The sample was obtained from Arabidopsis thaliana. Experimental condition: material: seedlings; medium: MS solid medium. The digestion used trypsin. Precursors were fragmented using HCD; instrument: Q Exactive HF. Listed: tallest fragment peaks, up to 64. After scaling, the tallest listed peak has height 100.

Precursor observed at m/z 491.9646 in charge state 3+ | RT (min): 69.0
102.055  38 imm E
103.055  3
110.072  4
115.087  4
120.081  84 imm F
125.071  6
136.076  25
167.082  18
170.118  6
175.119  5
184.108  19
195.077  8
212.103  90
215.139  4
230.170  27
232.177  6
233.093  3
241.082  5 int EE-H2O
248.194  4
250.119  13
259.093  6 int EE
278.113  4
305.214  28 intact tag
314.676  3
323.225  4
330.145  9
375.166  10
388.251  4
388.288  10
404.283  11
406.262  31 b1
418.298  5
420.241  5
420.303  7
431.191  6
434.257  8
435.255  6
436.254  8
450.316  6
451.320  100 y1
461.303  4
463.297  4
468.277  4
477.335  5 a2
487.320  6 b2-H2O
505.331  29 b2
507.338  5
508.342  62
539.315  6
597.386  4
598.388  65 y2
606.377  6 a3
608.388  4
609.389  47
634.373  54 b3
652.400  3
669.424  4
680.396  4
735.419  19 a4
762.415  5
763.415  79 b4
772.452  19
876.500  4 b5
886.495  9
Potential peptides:
1) [TMTpro]-TVEEIFK[TMTpro] (99%)
Modifications: a TMTpro tag on the N-terminus and a TMTpro tag on K7; Elemental formula: C56[13C]14H114N10[15N]4O19; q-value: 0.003; Neutral mass: 1472.872 Da; Residues whose order the peaks leave open: none